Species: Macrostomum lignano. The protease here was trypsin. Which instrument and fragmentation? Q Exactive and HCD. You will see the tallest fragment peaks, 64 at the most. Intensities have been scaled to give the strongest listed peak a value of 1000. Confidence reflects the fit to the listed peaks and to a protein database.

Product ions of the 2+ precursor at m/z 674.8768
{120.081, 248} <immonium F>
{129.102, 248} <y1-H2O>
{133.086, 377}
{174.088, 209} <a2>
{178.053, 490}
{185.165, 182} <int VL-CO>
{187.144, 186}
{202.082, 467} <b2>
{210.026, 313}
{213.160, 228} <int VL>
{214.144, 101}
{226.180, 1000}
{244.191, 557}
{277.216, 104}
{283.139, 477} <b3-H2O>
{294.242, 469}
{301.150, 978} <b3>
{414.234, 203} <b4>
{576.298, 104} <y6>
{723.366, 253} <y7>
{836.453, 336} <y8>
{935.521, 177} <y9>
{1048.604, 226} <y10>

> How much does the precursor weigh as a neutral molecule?
(m/z − 1.00728) × 2 = 1347.739 Da.

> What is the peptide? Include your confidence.
NSVLVLFTDAAAK
How sure: 0.99

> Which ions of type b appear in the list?
b2, b3 and b4.

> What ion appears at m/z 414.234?
The ion observed at m/z 414.234 is b4. It represents the first 4 residues (NSVL), charge 1+.